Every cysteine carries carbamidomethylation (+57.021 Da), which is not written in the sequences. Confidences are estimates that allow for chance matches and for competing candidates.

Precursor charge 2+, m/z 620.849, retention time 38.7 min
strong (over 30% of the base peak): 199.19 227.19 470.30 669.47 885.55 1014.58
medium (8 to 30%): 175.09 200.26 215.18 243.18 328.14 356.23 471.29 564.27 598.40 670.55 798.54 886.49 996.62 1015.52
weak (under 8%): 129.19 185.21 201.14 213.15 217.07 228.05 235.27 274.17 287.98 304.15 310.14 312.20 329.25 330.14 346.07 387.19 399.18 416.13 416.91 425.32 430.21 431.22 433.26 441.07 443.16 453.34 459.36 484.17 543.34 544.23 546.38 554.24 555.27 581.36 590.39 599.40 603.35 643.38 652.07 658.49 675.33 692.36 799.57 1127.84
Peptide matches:
1. ILESEAQPVVR (confidence 0.99)
PTMs: none
Formula: C54H93N15O18
Calculated monoisotopic mass: 1239.6823 Da
Matched intensity: 76%
Cleavages seen: 9 of 10
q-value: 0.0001
Observed mass: 1239.683 Da
Residues the ladder does not order: P8-V9
Fragment assignments: 175.09 [y1], 274.17 [y2], 470.30 [y4], 598.40 [y5], 669.47 [y6], 798.54 [y7], 885.55 [y8], 1014.58 [y9], 564.27 [y10^2+], 227.19 [b2], 356.23 [b3], 643.38 [b6], 453.34 [y4-17], 581.36 [y5-17], 996.62 [y9-18], 425.32 [b4-18], 554.24 [b5-18], 199.19 [a2], 328.14 [a3], 471.29 [y4 13C], 599.40 [y5 13C], 670.55 [y6 13C], 799.57 [y7 13C], 886.49 [y8 13C], 1015.52 [y9 13C]

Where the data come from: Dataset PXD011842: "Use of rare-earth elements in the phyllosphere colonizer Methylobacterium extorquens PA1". Sample species: Methylorubrum extorquens PA1. Sample details: strain: PA1; material: bacterial cells. Proteolysis: trypsin. Note that the data were acquired on Orbitrap Fusion with HCD fragmentation. Fragment m/z values are accurate only to about 0.5.